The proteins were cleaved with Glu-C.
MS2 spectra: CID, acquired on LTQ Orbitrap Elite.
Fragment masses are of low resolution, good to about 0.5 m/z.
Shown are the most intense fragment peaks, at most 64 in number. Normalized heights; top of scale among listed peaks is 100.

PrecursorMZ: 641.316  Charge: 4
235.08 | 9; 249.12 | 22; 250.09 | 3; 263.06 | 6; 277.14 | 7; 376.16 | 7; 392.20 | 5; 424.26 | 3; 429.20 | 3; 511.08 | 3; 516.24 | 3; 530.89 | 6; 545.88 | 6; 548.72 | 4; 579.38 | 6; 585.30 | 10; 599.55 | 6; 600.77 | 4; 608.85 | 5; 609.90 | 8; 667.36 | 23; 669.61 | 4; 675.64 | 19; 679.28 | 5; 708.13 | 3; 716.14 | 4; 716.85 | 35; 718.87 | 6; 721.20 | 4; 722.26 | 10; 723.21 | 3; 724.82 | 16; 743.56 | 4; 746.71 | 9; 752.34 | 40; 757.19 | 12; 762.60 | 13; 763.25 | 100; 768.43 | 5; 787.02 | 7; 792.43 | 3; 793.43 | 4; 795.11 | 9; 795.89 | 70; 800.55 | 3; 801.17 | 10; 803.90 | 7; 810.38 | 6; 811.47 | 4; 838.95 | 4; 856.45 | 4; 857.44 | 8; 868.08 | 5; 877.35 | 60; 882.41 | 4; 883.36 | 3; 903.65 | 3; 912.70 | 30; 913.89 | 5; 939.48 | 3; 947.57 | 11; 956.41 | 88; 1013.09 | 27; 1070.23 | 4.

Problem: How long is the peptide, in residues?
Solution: It contains 22 residues.

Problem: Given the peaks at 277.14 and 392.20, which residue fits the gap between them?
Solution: A difference of 115.06 is observed; it matches aspartate (D), residue mass 115.03.

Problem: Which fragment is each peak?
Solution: 956.41 -> y17(2+); 795.89 -> y14(2+); 877.35 -> y15(2+); 752.34 -> y13(2+); 716.85 -> y12(2+); 912.70 -> y16(2+); 249.12 -> a2; 675.64 -> y18(3+); 585.30 -> y15(3+); 609.90 -> y10(2+); 277.14 -> b2; 810.38 -> b7; 599.55 -> y5; 392.20 -> b3; 811.47 -> b7 M+1; 792.43 -> b7-18

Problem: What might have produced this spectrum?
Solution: YLDFLSAYSAVNQGHC[+57.0215]HPKIIE
How sure: 99%

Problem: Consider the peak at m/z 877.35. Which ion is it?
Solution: The ion y15(2+) accounts for m/z 877.35: the last 15 residues (YSAVNQGHCHPKIIE), charge 2+.

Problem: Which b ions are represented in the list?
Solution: b2, b3 and b7.

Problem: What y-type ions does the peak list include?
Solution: y5, y10, y12, y13, y14, y15, y16, y17 and y18.